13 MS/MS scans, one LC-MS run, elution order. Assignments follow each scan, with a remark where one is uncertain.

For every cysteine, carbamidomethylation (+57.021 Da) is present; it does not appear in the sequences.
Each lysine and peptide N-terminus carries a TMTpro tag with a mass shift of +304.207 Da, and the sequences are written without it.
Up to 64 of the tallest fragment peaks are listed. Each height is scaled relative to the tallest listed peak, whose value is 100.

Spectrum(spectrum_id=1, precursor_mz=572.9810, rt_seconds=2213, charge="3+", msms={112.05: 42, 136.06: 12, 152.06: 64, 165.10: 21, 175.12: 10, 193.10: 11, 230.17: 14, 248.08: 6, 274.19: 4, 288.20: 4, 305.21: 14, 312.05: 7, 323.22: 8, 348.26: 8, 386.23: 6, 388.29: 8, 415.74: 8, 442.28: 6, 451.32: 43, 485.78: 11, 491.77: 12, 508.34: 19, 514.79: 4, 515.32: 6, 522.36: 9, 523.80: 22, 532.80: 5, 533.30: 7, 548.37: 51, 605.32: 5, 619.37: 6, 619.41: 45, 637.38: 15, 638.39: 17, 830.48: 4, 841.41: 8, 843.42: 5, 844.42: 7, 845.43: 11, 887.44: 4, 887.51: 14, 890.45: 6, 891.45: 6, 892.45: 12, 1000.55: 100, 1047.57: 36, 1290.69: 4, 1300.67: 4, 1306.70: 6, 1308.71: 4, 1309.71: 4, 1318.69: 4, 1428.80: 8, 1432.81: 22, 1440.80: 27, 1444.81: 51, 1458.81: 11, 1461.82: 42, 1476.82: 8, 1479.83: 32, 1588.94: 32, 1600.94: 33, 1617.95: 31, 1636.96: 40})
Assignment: ARPGSGST[+79.9663]PAK
Match probability: 65%
Close rivals: ARPGSGS[+79.9663]TPAK (25%)
Positional isomers that this scan does not fully resolve.
Peak annotations (first sequence): {"y1": 451.32, "y2": 522.36, "y3": 619.41, "b6": 830.48, "b6^2": 415.74, "b2-NH3": 515.32, "b8-H3PO4": 1000.55, "a1": 348.26, "tag ion": 305.21}

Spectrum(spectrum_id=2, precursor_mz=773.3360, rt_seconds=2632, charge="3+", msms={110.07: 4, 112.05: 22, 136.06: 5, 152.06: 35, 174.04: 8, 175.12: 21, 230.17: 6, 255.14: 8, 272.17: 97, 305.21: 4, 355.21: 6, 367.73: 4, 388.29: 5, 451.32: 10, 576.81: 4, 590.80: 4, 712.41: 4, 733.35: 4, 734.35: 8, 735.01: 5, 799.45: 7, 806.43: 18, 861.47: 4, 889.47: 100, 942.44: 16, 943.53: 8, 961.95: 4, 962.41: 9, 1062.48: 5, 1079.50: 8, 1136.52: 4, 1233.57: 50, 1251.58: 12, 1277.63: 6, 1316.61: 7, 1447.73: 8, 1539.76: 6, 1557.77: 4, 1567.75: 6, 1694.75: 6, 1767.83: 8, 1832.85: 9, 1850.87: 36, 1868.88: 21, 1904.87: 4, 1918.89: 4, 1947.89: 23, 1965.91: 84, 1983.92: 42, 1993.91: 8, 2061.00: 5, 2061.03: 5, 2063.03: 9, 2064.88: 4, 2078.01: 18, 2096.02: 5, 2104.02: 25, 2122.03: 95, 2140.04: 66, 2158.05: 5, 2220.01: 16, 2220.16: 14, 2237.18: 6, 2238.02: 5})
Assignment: TERDT[+79.9663]PGHGSGWAET[+79.9663]PR
Match probability: 95%
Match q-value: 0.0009 | Order not fixed by the main ion series: T1-D4, T5-T15
Peak annotations: {"y1": 175.12, "y2": 272.17, "b4": 806.43, "y2-NH3": 255.14, "y3-H3PO4": 355.21, "y9-H3PO4": 942.44, "y10-H3PO4": 1079.50, "y11-H3PO4": 1136.52, "y12-H3PO4": 1233.57, "b5-H3PO4": 889.47, "b8-H3PO4^2": 590.80, "b12-H3PO4": 1567.75, "b14-H3PO4": 1767.83, "immonium H": 110.07, "tag ion": 305.21}

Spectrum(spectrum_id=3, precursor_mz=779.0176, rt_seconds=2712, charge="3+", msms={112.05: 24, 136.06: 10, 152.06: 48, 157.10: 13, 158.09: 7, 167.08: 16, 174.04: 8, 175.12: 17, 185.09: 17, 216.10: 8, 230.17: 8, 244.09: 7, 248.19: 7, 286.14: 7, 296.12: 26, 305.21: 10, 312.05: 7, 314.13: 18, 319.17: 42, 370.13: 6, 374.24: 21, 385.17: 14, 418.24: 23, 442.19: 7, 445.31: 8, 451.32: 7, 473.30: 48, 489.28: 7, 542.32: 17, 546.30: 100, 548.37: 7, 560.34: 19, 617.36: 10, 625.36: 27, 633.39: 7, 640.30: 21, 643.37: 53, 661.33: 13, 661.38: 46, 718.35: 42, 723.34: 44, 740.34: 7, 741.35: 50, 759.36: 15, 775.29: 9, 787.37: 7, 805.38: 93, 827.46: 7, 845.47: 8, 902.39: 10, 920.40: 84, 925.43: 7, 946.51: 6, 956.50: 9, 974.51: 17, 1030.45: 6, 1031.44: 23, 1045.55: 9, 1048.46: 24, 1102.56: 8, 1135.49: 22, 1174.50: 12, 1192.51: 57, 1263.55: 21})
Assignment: S[+79.9663]VSTPSEAGSQDSGDGAVGSR
Match probability: 99%
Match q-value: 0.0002 | Order not fixed by the main ion series: S1-T4, P5-E7, G19-S20
Peak annotations: {"y1": 175.12, "y3": 319.17, "y4": 418.24, "y5": 489.28, "y6": 546.30, "y7": 661.33, "y8": 718.35, "y9": 805.38, "y10": 920.40, "y11": 1048.46, "y12": 1135.49, "y13": 1192.51, "y14": 1263.55, "b4": 759.36, "y1-NH3": 158.09, "y9-H2O": 787.37, "y10-H2O": 902.39, "y11-H2O": 1030.45, "y11-NH3": 1031.44, "y13-H2O": 1174.50, "b2-H3PO4": 473.30, "b3-H3PO4": 560.34, "b3-H2O": 640.30, "b4-H3PO4": 661.38, "b4-H2O": 741.35, "b6-H3PO4": 845.47, "b6-H2O": 925.43, "b7-H3PO4": 974.51, "b8-H3PO4": 1045.55, "b9-H3PO4": 1102.56, "internal VG": 157.10, "internal PS-H2O": 167.08, "internal PS": 185.09, "internal SQ": 216.10, "internal QD": 244.09, "internal STP": 286.14, "internal PSE-H2O": 296.12, "internal PSE": 314.13, "internal PSEA": 385.17, "internal PSEAG": 442.19, "tag ion": 305.21}

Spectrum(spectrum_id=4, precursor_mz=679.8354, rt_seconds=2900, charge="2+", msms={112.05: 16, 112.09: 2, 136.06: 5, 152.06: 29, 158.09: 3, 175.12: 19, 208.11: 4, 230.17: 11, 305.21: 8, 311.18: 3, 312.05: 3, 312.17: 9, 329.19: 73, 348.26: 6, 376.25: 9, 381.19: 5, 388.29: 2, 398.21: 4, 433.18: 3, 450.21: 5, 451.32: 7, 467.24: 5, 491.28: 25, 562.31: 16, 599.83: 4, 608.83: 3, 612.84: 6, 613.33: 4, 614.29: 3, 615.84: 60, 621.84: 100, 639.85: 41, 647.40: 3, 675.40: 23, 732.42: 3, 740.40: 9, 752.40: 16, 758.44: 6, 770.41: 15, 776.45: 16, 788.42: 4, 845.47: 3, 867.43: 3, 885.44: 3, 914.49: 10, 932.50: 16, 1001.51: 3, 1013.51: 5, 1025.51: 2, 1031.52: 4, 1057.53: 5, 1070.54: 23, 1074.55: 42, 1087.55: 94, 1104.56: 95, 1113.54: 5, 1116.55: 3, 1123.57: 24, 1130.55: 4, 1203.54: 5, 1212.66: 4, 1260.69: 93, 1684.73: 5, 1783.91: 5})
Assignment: ADALTSS[+79.9663]PGR
Match probability: 98%
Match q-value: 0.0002 | Order not fixed by the main ion series: S6-S7, P8-G9
Peak annotations: {"y1": 175.12, "y3": 329.19, "b1": 376.25, "b2": 491.28, "b3": 562.31, "b4": 675.40, "b5": 776.45, "y1-NH3": 158.09, "y3-H2O": 311.18, "y3-NH3": 312.17, "y4-H3PO4": 398.21, "y8-H3PO4": 770.41, "y9-H3PO4": 885.44, "b5-H2O": 758.44, "b6-H2O": 845.47, "b7-H3PO4": 932.50, "a1": 348.26, "a4": 647.40, "immonium R-NH3": 112.09, "tag ion": 305.21}

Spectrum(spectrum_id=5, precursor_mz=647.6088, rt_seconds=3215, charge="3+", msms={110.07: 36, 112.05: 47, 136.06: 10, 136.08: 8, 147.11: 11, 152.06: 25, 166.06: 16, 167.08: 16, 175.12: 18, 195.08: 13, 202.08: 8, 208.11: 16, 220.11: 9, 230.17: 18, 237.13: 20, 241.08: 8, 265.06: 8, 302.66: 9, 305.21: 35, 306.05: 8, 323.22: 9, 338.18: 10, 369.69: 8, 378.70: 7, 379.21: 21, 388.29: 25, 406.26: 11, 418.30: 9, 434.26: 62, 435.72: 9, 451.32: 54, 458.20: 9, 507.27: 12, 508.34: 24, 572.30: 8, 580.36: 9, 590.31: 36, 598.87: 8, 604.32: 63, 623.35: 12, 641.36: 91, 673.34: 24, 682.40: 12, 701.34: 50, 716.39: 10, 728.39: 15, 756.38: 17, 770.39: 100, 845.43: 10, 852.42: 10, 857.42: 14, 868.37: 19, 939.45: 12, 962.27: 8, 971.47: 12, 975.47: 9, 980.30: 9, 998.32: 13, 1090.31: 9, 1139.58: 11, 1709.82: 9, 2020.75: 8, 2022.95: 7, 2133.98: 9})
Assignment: ESS[+79.9663]PSNSPS[+79.9663]PQGFR
Match probability: 80%
Close rivals: ES[+79.9663]SPSNSPS[+79.9663]PQGFR (15%)
Positional isomers that this scan does not fully resolve.
Peak annotations (first sequence): {"y1": 175.12, "y3": 379.21, "y4": 507.27, "y5": 604.32, "y5^2": 302.66, "y7": 868.37, "b1": 434.26, "y6-H3PO4": 673.34, "y7-H3PO4": 770.39, "y8-H3PO4": 857.42, "y9-H3PO4": 971.47, "b3-H3PO4": 590.31, "b7-H3PO4": 975.47, "a1": 406.26, "tag ion": 305.21}

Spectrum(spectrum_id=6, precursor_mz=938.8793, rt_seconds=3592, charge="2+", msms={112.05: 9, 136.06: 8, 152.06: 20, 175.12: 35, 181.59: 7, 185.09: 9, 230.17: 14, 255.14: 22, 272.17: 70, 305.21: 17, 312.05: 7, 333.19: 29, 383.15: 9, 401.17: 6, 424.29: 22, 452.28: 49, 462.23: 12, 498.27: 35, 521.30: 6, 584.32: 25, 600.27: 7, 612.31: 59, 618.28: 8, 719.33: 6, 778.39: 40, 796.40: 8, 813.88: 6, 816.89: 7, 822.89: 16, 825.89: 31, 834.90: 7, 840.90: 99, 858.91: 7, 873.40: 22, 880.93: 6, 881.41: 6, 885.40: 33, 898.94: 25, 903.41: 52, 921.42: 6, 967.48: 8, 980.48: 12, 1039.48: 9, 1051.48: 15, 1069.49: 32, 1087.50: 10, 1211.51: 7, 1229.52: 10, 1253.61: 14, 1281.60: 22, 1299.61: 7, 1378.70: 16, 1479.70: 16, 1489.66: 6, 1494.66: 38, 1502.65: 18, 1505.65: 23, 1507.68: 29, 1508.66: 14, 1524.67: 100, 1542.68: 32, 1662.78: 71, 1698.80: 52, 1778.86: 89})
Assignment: FCPS[+79.9663]PSTSS[+79.9663]EGTR
Match probability: 50%
Close rivals: FCPS[+79.9663]PSTS[+79.9663]SEGTR (35%)
Positional isomers that this scan does not fully resolve.
Peak annotations (first sequence): {"y1": 175.12, "y3": 333.19, "y4": 462.23, "b1": 452.28, "b2": 612.31, "y6-H3PO4": 618.28, "y7-H3PO4": 719.33, "y9-H3PO4": 903.41, "b4-H3PO4": 778.39, "a1": 424.29, "a2": 584.32, "tag ion": 305.21}

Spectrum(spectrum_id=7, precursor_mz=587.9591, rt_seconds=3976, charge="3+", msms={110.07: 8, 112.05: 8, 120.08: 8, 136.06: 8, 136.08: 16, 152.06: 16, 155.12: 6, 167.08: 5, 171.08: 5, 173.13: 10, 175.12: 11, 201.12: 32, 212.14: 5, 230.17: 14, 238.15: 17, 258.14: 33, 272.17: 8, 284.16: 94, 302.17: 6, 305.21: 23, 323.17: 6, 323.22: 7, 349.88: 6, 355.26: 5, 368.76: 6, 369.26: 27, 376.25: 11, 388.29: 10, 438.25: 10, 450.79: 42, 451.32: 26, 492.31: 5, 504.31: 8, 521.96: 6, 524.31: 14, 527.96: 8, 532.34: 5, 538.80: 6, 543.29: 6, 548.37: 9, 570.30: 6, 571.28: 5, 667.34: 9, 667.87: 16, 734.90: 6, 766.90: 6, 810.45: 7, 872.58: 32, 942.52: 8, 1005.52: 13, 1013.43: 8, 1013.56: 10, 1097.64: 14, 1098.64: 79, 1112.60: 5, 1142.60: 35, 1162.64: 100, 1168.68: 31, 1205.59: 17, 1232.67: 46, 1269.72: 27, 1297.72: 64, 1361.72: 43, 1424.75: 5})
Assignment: KYM[+15.9949]DAETS[+79.9663]L
Match probability: 80%
Close rivals: KYM[+15.9949]DAET[+79.9663]SL (15%)
Positional isomers that this scan does not fully resolve.
Peak annotations (first sequence): {"b1^2": 369.26, "b2^2": 450.79, "b3^2": 524.31, "b4": 1162.64, "y2-H3PO4": 201.12, "y3-H3PO4": 302.17, "b4-CH4SO": 1098.64, "b8-H3PO4^2": 766.90, "a2": 872.58, "immonium Y": 136.08, "tag ion": 305.21}

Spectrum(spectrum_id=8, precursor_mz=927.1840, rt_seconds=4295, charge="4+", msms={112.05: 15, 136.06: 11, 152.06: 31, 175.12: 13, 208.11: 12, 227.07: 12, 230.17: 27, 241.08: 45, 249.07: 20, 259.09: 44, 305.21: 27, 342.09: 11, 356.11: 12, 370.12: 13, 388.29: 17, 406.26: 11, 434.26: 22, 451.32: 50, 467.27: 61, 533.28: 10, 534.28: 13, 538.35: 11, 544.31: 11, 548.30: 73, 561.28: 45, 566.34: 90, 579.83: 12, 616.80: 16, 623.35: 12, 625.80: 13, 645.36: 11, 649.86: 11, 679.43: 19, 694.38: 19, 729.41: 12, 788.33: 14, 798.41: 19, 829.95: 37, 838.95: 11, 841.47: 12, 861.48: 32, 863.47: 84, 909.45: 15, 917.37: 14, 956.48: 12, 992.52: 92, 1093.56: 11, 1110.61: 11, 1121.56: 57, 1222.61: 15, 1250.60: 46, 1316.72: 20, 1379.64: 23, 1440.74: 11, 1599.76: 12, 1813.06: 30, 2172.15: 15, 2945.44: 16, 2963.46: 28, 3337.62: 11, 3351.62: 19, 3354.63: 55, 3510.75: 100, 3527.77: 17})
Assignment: ENPPVEDS[+79.9663]S[+79.9663]DEDDKRNPGNLYDK
Match probability: 90%
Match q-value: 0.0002 | Order not fixed by the main ion series: P4-V5, E6-D10, E11-D13, K14-N16, P17-L20
Peak annotations: {"y1": 451.32, "y2": 566.34, "y3": 729.41, "y7": 1110.61, "y10": 1813.06, "y13": 2172.15, "b1": 434.26, "b2": 548.30, "b3": 645.36, "b5": 841.47, "a1": 406.26, "tag ion": 305.21}

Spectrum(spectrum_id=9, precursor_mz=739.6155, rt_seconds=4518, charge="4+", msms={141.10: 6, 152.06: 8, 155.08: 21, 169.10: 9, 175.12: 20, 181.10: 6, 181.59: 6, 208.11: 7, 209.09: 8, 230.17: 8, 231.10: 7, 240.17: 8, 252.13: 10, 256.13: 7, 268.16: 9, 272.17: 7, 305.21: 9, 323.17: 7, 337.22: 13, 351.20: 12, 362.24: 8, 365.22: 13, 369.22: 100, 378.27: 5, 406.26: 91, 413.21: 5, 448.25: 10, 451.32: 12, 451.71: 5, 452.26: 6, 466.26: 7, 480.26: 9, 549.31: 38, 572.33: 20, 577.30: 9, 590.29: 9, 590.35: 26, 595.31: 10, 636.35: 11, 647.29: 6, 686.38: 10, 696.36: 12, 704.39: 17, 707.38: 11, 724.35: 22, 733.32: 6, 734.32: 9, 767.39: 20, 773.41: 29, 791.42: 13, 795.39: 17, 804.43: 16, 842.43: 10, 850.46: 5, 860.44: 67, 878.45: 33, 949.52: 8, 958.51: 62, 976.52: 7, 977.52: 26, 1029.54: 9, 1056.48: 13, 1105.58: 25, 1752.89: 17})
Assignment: TPSNSSVQPPGLTEEAPGPASPT[+79.9663]PPR
Match probability: 99%
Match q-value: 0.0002 | Order not fixed by the main ion series: P2-S3, P9-A16, P17-G18, P19-A20, P22-T23
Peak annotations: {"y1": 175.12, "y2": 272.17, "y3": 369.22, "y5": 647.29, "y6": 734.32, "y8^2": 451.71, "y10": 1056.48, "b1": 406.26, "b3": 590.35, "b4": 704.39, "b5": 791.42, "b6": 878.45, "b7": 977.52, "b8": 1105.58, "y4-H3PO4": 452.26, "y5-H3PO4": 549.31, "y6-H3PO4": 636.35, "y7-H3PO4": 707.38, "y8-H3PO4": 804.43, "y10-H3PO4": 958.51, "y11-H3PO4": 1029.54, "y18-H3PO4": 1752.89, "b3-H2O": 572.33, "b4-H2O": 686.38, "b5-H2O": 773.41, "b6-H2O": 860.44, "a1": 378.27, "a6": 850.46, "a7": 949.52, "internal AP-CO": 141.10, "internal PG": 155.08, "internal AP": 169.10, "internal TE": 231.10, "internal PPG": 252.13, "internal PAS": 256.13, "internal PGL": 268.16, "internal QPP": 323.17, "internal PPGL": 365.22, "internal PPGLT": 466.26, "internal PPGLTE": 595.31, "tag ion": 305.21}

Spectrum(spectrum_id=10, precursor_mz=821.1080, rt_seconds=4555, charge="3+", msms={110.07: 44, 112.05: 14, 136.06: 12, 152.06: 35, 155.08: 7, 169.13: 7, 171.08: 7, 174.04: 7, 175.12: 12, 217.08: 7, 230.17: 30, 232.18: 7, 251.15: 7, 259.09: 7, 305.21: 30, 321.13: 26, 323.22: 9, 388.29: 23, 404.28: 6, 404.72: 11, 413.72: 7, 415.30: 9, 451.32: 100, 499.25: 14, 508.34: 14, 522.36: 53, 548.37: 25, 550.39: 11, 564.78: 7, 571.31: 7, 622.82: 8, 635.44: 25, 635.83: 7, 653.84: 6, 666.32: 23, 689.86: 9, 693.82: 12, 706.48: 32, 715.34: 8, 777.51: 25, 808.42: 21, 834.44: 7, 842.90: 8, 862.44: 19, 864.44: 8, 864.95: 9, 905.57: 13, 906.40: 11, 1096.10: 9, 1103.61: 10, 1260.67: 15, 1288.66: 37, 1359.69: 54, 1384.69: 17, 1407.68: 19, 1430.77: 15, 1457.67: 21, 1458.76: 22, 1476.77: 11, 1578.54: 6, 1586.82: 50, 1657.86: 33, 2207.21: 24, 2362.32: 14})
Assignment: YRS[+79.9663]DIHTEAVQAALAK
Match probability: 98%
Order not fixed by the main ion series: Y1-D4, I5-E8
Peak annotations: {"y1": 451.32, "y2": 522.36, "y3": 635.44, "y4": 706.48, "y5": 777.51, "y6": 905.57, "b4": 906.40, "b8^2": 693.82, "b9": 1457.67, "b11^2": 842.90, "b4-H3PO4": 808.42, "b4-H3PO4^2": 404.72, "b8-H3PO4": 1288.66, "b9-H3PO4": 1359.69, "b10-H3PO4": 1458.76, "b11-H3PO4": 1586.82, "b12-H3PO4": 1657.86, "b13-H3PO4^2": 864.95, "internal IH": 251.15, "immonium H": 110.07, "tag ion": 305.21}

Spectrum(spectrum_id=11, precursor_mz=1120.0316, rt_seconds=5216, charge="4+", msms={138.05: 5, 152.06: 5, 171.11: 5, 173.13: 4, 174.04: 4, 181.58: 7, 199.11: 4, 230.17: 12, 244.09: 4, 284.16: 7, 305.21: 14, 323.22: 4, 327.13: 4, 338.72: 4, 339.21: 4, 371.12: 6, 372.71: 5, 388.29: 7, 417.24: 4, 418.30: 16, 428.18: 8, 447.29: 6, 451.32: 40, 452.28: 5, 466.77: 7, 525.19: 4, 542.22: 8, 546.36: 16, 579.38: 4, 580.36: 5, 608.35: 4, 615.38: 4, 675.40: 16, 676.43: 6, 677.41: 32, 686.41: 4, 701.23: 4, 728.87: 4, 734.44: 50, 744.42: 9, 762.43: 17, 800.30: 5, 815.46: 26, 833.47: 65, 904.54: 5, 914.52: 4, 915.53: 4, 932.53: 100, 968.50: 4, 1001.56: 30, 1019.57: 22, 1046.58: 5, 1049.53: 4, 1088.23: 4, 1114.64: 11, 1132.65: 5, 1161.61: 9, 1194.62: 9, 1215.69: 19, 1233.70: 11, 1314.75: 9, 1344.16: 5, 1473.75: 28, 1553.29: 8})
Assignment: LQESAVSLTVASDDSQDVESGASNQT[+79.9663]PSQDNPTGPEK
Match probability: 30%
Close rivals: LQESAVSLTVASDDSQDVESGAS[+79.9663]NQTPSQDNPTGPEK (15%); LQESAVSLTVASDDSQDVES[+79.9663]GASNQTPSQDNPTGPEK (15%); LQESAVSLTVAS[+79.9663]DDSQDVESGASNQTPSQDNPTGPEK (10%)
Positional isomers that this scan does not fully resolve.
Peak annotations (first sequence): {"y1": 451.32, "y2": 580.36, "y3": 677.41, "y3^2": 339.21, "y4": 734.44, "y6^2": 466.77, "y7": 1046.58, "y8": 1161.61, "y11": 1473.75, "b1": 418.30, "b2": 546.36, "b3": 675.40, "b4": 762.43, "b5": 833.47, "b6": 932.53, "b7": 1019.57, "b8": 1132.65, "b9": 1233.70, "y11-NH3^2": 728.87, "b4-H2O": 744.42, "b5-H2O": 815.46, "b6-H2O": 914.52, "b7-H2O": 1001.56, "b8-H2O": 1114.64, "b9-H2O": 1215.69, "b10-H2O": 1314.75, "a6": 904.54, "internal AV": 171.11, "internal PT": 199.11, "internal QD": 244.09, "internal DNP": 327.13, "internal PSQD": 428.18, "internal PSQDN": 542.22, "tag ion": 305.21, "b6-H2O M+1": 915.53}

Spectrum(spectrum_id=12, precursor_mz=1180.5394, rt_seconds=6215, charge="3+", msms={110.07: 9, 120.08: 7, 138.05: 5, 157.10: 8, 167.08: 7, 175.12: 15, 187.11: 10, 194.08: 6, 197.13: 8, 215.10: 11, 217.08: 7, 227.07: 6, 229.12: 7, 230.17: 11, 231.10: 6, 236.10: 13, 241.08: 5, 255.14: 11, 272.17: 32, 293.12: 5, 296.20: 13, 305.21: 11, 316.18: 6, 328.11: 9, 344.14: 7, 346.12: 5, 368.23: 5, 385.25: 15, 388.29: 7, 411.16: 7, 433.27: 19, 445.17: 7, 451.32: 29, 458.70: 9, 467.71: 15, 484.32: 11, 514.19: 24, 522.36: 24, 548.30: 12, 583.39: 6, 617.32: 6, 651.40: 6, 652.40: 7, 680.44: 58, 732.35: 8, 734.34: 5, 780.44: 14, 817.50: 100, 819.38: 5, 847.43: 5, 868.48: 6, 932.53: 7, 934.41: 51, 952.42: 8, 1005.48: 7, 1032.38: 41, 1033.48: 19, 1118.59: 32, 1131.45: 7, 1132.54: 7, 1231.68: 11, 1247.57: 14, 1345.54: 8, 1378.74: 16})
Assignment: QDS[+79.9663]DSDVVDVEDTEQDFIGEDHPVVIPR
Match probability: 90%
Close rivals: QDSDS[+79.9663]DVVDVEDTEQDFIGEDHPVVIPR (10%)
Positional isomers that this scan does not fully resolve.
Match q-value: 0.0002 | Order not fixed by the main ion series: S3-D6, V8-D9, V10-D16, G19-E20
Peak annotations (first sequence): {"y1": 175.12, "y2": 272.17, "y3": 385.25, "y4": 484.32, "y5": 583.39, "y6": 680.44, "y7": 817.50, "y8": 932.53, "y10": 1118.59, "y11": 1231.68, "y12": 1378.74, "b1": 433.27, "b2": 548.30, "b6": 1032.38, "b7": 1131.45, "b9": 1345.54, "y2-NH3": 255.14, "y3-NH3": 368.23, "b3-H3PO4": 617.32, "b4-H3PO4": 732.35, "b5-H3PO4": 819.38, "b6-H3PO4": 934.41, "b7-H3PO4": 1033.48, "b8-H3PO4": 1132.54, "b9-H3PO4": 1247.57, "internal DV-CO": 187.11, "internal PV": 197.13, "internal DV": 215.10, "internal DT": 217.08, "internal VE": 229.12, "internal TE": 231.10, "internal PVV": 296.20, "internal EDT-H2O": 328.11, "internal DVE": 344.14, "internal EDT": 346.12, "immonium H": 110.07, "immonium F": 120.08, "tag ion": 305.21}

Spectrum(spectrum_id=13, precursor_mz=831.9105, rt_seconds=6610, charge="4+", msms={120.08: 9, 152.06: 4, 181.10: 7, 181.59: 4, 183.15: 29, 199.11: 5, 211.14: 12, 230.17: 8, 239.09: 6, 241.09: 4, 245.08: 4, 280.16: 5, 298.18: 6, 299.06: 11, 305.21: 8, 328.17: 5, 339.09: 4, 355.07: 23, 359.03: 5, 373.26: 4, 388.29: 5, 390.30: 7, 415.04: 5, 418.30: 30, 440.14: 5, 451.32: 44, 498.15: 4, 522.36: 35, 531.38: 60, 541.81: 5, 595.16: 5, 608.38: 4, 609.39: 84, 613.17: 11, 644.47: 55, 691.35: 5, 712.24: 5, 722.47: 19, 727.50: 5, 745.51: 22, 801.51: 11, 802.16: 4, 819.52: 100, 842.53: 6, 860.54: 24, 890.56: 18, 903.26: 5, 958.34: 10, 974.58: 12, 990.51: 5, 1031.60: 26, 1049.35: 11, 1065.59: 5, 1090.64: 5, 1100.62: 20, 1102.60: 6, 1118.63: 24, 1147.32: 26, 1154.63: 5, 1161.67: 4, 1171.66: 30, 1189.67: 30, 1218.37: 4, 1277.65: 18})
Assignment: LILTDNGSAPTFCS[+79.9663]DDEDVAPLSAK
Match probability: 60%
Close rivals: LILTDNGSAPT[+79.9663]FCSDDEDVAPLSAK (35%)
Positional isomers that this scan does not fully resolve.
Peak annotations (first sequence): {"y1": 451.32, "y2": 522.36, "y3": 609.39, "y4": 722.47, "y5": 819.52, "y6": 890.56, "b1": 418.30, "b2": 531.38, "b3": 644.47, "b4": 745.51, "b5": 860.54, "b6": 974.58, "b7": 1031.60, "b8": 1118.63, "b9": 1189.67, "y5-H2O": 801.51, "b4-H2O": 727.50, "b5-H2O": 842.53, "b8-H2O": 1100.62, "b9-H2O": 1171.66, "a1": 390.30, "a8": 1090.64, "a9": 1161.67, "internal PT-H2O": 181.10, "internal PL-CO": 183.15, "internal PT": 199.11, "internal PL": 211.14, "internal DE": 245.08, "internal PLS-H2O": 280.16, "internal PLS": 298.18, "immonium F": 120.08, "tag ion": 305.21}

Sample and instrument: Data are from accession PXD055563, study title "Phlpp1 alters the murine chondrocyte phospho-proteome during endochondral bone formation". organism=Mus musculus. The sample: material: chondrocytes; extract: phosphopeptide enriched (Fe-NTA); fraction: 01. Digestion of the proteins employed trypsin. Analysis was carried out on Orbitrap Fusion Lumos.